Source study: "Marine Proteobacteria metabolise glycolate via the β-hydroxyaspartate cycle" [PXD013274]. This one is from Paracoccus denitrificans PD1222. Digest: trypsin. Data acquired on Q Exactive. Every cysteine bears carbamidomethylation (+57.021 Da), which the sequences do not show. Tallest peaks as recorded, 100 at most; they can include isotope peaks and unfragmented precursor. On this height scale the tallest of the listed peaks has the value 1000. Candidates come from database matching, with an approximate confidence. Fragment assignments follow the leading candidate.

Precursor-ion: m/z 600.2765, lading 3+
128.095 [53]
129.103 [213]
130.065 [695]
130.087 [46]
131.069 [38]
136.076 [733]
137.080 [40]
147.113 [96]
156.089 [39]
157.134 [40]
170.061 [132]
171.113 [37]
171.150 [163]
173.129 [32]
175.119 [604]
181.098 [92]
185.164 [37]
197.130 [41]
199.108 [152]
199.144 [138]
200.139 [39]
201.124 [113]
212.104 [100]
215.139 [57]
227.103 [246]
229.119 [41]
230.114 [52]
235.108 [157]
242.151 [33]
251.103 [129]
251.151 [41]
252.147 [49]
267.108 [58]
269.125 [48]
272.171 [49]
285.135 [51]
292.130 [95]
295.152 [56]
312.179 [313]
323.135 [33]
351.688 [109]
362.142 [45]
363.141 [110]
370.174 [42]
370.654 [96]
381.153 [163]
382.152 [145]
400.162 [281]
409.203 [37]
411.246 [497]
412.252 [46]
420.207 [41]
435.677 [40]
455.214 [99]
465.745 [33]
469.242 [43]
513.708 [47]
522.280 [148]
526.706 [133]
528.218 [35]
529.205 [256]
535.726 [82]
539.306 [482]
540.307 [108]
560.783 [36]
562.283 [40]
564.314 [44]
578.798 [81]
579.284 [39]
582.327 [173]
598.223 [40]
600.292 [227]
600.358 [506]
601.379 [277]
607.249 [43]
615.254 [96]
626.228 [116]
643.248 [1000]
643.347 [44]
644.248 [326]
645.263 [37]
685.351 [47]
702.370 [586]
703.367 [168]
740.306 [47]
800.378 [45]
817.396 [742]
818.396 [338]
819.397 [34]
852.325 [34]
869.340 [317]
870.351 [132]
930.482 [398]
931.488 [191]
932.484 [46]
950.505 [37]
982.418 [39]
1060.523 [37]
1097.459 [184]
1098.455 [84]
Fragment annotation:
175.12 y1 +R
312.18 y2 +H
411.25 y3 +V
539.31 y4 +Q
702.37 y5 +Y
351.69 y5^2
817.40 y6 +D
409.20 y6^2
930.48 y7 +L
465.75 y7^2
578.80 y9^2 +PE
400.16 b3 +DFH
529.21 b4 +E
643.25 b5 +N
740.31 b6 +P
370.65 b6^2
869.34 b7 +E
1097.46 b9 +LD
295.15 y2-NH3
522.28 y4-NH3
800.38 y6-NH3
382.15 b3-H2O
626.23 b5-NH3
362.14 b6-NH3^2
852.33 b7-NH3
235.11 a2
615.25 a5
199.11 int. PE-CO
201.12 int. LD-CO
212.10 int. NP
227.10 int. PE
229.12 int. LD
267.11 int. HE
285.14 int. FH
292.13 int. YQ
363.14 int. HEN-H2O
381.15 int. HEN
455.21 int. PELD
528.22 int. FHEN
136.08 immonium Y
137.08 immonium Y isotope
412.25 y3 isotope
540.31 y4 isotope
644.25 b5 isotope
703.37 y5 isotope
818.40 y6 isotope
819.40 y6 2nd isotope
870.35 b7 isotope
931.49 y7 isotope
932.48 y7 2nd isotope
1098.46 b9 isotope
Rank 1: DFHENPELDYQVHR
Confidence in the match: confident
Other possibilities: none
Calculated monoisotopic mass: 1797.8071 Da | Bonds covered: 11 of 13 | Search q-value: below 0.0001 | Protein: Amidohydrolase (Pden_0610, A1AZM8) | Location: 20-33 | Organism: Paracoccus denitrificans | Stretches of unproven order: D1-H3